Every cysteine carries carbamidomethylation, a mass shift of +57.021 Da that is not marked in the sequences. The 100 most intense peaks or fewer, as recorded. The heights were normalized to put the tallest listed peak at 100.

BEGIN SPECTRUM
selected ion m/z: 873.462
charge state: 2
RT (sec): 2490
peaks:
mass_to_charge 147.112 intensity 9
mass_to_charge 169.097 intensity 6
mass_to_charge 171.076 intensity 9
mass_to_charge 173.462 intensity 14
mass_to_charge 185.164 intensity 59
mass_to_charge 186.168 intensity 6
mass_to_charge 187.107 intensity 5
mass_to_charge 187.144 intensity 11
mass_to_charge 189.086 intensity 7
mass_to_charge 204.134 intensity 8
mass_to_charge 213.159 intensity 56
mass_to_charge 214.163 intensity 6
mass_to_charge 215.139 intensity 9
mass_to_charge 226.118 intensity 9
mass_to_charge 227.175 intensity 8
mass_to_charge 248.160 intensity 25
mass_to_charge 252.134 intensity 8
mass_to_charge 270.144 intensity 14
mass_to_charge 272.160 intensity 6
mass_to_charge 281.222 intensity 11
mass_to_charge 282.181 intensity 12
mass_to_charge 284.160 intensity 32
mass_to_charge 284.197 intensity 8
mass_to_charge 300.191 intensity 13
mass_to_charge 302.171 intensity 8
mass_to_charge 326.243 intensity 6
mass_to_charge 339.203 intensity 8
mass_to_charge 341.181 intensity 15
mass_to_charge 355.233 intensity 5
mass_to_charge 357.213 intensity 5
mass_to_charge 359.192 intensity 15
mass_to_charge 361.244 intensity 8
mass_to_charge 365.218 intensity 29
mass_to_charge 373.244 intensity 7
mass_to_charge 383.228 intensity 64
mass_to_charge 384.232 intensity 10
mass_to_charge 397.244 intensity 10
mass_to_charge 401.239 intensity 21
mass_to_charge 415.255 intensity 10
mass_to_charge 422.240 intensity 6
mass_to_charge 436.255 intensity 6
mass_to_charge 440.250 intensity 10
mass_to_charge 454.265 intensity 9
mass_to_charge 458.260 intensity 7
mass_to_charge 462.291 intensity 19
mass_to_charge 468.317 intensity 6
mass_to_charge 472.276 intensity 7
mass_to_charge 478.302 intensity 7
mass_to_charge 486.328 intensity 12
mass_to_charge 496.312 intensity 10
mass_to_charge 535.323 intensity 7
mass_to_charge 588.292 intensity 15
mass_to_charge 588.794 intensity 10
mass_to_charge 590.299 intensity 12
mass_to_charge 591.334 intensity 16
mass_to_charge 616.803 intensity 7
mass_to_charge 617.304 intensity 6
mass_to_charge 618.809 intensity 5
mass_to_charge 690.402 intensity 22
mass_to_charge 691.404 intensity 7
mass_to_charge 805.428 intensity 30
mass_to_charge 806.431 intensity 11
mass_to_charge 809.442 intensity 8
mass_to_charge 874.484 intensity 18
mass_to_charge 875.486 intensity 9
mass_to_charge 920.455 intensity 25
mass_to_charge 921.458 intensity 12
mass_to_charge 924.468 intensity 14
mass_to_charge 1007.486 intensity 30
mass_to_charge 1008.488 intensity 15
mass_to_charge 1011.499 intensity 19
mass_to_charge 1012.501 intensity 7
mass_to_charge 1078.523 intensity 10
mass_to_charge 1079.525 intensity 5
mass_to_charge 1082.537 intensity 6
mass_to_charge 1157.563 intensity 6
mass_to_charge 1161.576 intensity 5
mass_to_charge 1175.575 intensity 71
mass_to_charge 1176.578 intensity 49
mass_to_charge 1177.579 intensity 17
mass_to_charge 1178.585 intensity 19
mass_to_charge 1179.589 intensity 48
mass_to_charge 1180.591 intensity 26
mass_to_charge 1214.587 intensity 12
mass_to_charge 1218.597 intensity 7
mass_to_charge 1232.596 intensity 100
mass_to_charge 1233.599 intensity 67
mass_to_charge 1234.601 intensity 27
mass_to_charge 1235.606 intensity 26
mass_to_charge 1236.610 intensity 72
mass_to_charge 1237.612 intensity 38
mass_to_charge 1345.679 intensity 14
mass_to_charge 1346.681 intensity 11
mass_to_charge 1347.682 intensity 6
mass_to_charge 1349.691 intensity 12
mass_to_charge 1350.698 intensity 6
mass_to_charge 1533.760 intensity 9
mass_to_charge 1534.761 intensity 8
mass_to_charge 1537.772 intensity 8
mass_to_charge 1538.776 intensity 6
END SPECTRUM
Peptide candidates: {"IVSTLGPASN[Deamidated]DVETITK": "confident, 99%"}
Backbone bonds with an ion: 15 of 16; Neutral mass: 1744.909 Da; Order taken from the database: I1-V2
Interpreted peaks: y1 at 147.112 | int. PA at 169.097 | int. ST-H2O at 171.076 | a2 at 185.164 | a2 13C at 186.168 | int. VS at 187.107 | int. TL-CO at 187.144 | int. ST at 189.086 | b2 at 213.159 | b2 13C at 214.163 | int. TL at 215.139 | int. GPA at 226.118 | y2 at 248.160 | int. TLG at 272.160 | b3-H2O at 282.181 | int. STL-H2O at 284.160 | b3 at 300.191 | int. STL at 302.171 | int. LGPA at 339.203 | int. STLG at 359.192 | y3 at 361.244 | a4 at 373.244 | b4-H2O at 383.228 | b4-H2O 13C at 384.232 | b4 at 401.239 | y4 at 462.291 | b5-H2O at 496.312 | y11(2+) at 588.292 | y11(2+) 13C at 588.794 | y5 at 591.334 | y12(2+) at 616.803 | y12(2+) 13C at 617.304 | y6 at 690.402 | y6 13C at 691.404 | y7 at 805.428 | y7 13C at 806.431 | y8 at 920.455 | y8 13C at 921.458 | b10-NH3 at 924.468 | y9 at 1007.486 | y9 13C at 1008.488 | y10 at 1078.523 | y10 13C at 1079.525 | y11-H2O at 1157.563 | y11 at 1175.575 | y11 13C at 1176.578 | y11 13C2 at 1177.579 | y11 13C3 at 1178.585 | y12-H2O at 1214.587 | y12 at 1232.596 | y12 13C at 1233.599 | y12 13C2 at 1234.601 | y12 13C3 at 1235.606 | y13 at 1345.679 | y13 13C at 1346.681 | y13 13C2 at 1347.682 | y15 at 1533.760 | y15 13C at 1534.761

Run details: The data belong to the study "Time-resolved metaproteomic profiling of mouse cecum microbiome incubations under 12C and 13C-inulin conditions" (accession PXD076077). Proteins were cut into peptides with trypsin. Data were collected with HCD fragmentation on Orbitrap Fusion.